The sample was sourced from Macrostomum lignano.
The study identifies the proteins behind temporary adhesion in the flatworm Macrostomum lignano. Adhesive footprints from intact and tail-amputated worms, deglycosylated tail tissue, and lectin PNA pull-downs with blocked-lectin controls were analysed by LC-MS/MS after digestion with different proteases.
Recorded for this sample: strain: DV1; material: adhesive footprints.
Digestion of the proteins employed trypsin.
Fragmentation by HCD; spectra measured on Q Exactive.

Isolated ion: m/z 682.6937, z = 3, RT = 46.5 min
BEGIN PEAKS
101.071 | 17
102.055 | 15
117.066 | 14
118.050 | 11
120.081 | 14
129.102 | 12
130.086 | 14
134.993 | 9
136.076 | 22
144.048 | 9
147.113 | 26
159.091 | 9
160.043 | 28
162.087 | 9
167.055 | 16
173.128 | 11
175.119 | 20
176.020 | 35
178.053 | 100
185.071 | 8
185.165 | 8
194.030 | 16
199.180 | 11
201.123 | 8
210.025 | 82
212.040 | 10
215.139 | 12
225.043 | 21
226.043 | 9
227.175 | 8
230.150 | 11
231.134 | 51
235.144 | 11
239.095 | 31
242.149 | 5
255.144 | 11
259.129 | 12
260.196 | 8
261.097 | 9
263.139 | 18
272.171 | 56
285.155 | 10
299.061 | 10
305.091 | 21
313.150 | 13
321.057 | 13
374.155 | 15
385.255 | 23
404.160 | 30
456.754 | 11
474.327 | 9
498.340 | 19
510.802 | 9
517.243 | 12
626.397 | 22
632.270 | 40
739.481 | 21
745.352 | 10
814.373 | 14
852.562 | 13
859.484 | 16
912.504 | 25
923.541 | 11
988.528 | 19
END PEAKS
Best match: [Carbamidomethyl]-SC[Carbamidomethyl]VIDLSLLEEQQTLLK
ID confidence: 90%
Calculated mass: 2045.0715 Da; Matched intensity: 23%; Bond coverage: 10 of 16; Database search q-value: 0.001; Protein: VWFA domain-containing protein (BOX15_Mlig022224g1, A0A267GJ37); Protein positions: 974-990; Taxon: Macrostomum lignano; Measured neutral mass: 2045.059 Da; Residues whose order the peaks leave open: S1-C2, S7-L9, E11-Q13, T14-L15
Matched peaks: 147.113 y1 +K, 260.196 y2 +L, 474.327 y4 +TL, 859.484 y7 +EQQ, 988.528 y8 +E, 305.091 b2 +[Carbamidomethyl]-SC[Carbamidomethyl], 404.160 b3 +V, 517.243 b4 +I, 632.270 b5 +D, 745.352 b6 +L, 129.102 y1-H2O, 130.086 y1-NH3, 814.373 b7-H2O, 117.066 a1, 101.071 Imm-Q, 102.055 Imm-E